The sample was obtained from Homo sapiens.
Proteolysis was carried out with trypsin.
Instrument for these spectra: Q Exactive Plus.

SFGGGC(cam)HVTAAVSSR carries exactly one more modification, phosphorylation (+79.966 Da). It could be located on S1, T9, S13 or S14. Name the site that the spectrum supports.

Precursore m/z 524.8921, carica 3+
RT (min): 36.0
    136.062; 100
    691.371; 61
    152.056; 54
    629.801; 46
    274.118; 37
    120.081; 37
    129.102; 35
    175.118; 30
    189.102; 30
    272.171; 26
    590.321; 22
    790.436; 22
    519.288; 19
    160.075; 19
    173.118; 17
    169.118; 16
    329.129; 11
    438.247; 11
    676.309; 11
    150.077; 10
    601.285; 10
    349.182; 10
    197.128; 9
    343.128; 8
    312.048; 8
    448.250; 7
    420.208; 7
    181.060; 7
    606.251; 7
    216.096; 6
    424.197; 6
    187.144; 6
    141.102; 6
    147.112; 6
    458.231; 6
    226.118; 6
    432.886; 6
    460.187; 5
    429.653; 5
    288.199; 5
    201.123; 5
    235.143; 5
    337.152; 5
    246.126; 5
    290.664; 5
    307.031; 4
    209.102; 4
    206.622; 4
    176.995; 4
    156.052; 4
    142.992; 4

Modification at S1 explains y_13^2 at 629.801, y_7 at 691.371 and y_8 at 790.436; modification at T9 does not. A modification at S1 accounts for y_6 at 590.321, y_13^2 at 629.801 and y_7 at 691.371, whereas one at S13 does not. Putting the modification on S1 matches y_6 at 590.321, y_13^2 at 629.801 and y_7 at 691.371; putting it on S14 does not. The site is S1, and the peptide is written S(ph)FGGGC(cam)HVTAAVSSR.

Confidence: almost certain
Interpreted peaks: [(691.371, "y_7"), (629.801, "y_13^2"), (274.118, "b_3-H3PO4"), (120.081, "immonium F"), (175.118, "y_1"), (590.321, "y_6"), (790.436, "y_8"), (519.288, "y_5"), (601.285, "y_12^2"), (349.182, "y_3"), (343.128, "b_7-H3PO4^2"), (448.250, "y_4")]